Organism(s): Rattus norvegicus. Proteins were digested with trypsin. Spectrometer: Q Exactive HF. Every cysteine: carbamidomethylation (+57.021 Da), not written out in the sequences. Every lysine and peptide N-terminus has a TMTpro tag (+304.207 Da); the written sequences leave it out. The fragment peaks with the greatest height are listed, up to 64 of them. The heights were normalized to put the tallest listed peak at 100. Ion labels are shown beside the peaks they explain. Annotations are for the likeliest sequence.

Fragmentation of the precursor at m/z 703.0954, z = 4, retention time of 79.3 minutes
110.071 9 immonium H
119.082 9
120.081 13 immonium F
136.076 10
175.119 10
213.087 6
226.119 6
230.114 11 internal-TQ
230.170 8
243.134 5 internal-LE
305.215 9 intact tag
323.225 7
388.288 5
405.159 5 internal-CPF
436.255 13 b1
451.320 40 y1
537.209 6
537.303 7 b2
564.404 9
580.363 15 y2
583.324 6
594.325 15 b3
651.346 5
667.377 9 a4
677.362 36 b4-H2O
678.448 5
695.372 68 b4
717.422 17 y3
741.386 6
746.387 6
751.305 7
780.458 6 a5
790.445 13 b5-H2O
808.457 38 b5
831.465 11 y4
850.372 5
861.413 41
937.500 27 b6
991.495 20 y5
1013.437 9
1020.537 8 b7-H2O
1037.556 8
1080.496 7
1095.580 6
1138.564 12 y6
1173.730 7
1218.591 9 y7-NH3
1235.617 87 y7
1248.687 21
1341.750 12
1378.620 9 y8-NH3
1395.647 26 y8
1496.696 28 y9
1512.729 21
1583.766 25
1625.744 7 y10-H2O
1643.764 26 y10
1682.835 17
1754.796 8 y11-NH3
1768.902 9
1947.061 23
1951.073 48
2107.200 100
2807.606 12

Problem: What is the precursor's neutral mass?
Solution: Subtract 1.00728 from the m/z and multiply the result by 4: 2808.352 Da.

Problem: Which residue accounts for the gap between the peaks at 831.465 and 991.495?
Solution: They sit 160.030 apart, and that matches cysteine (C) with carbamidomethylation (residue mass 160.031).

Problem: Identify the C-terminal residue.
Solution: Lysine, symbol K.

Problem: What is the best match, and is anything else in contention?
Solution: MTGTLETQFTCPFCNHEK
Confidence: firm

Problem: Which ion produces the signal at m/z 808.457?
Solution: The annotation at m/z 808.457 is b5, which stands for the first 5 residues (MTGTL), charge 1+.

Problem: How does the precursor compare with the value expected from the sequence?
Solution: m/z (calc) = 703.0955; error = -0.2 ppm.

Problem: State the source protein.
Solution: Transcription elongation factor 1 homolog (Elof1, A6JNZ0), residues 16 to 33.